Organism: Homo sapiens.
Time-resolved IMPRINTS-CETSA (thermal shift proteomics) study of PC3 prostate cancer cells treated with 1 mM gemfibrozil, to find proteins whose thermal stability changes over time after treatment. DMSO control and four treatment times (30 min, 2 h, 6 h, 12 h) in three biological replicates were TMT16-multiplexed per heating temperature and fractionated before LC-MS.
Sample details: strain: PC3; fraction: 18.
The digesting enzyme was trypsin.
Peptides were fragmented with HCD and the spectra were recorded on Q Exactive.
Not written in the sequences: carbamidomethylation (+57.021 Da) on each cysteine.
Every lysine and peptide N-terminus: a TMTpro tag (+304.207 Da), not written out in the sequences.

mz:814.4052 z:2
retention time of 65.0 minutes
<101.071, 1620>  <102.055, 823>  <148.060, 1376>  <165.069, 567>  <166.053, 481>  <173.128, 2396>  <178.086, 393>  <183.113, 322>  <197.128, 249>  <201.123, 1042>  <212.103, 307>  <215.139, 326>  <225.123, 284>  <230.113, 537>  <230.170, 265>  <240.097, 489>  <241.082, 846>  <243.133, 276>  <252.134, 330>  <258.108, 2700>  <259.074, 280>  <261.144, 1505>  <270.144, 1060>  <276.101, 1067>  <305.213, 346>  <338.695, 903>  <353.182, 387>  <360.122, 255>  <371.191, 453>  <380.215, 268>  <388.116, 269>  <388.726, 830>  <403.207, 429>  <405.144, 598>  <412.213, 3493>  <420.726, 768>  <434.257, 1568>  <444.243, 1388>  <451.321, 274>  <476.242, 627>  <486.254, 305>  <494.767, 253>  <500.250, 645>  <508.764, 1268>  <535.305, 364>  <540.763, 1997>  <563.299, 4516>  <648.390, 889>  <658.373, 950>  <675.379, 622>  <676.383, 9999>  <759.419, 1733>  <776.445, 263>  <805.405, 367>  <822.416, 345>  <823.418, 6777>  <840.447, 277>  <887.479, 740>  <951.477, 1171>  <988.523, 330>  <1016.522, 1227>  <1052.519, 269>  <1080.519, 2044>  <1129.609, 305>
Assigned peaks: y1 +E = 148.060; y2 +L = 261.144; b1 +E = 434.257; b2 +E = 563.299; b3 +L = 676.383; b4 +M[+15.9949] = 823.418; b5 +Q = 951.477; b6 +E = 1080.519; y2-H2O = 243.133; b3-H2O = 658.373; b4-CH4SO = 759.419; b5-CH4SO = 887.479; b6-CH4SO = 1016.522; b7-CH4SO = 1129.609; a2 = 535.305; a3 = 648.390; a6 = 1052.519; LS-CO internal = 173.128; LS-H2O internal = 183.113; LS internal = 201.123; QE-CO internal = 230.113; QE-H2O internal = 240.097; QE internal = 258.108; M[+15.9949]Q internal = 276.101; QEL-H2O internal = 353.182; QEL internal = 371.191; M[+15.9949]QE internal = 405.144; Q immonium = 101.071; E immonium = 102.055; whole tag = 305.213
Call: EELM[+15.9949]QELSSLE
Confidence: 99%
Modifications: oxidation on M4
Theoretical neutral mass: 1626.7983 Da
Matched intensity: 69%
Bonds covered: 8 of 10
Protein's organism: Homo sapiens
Order taken from the database: L7-S9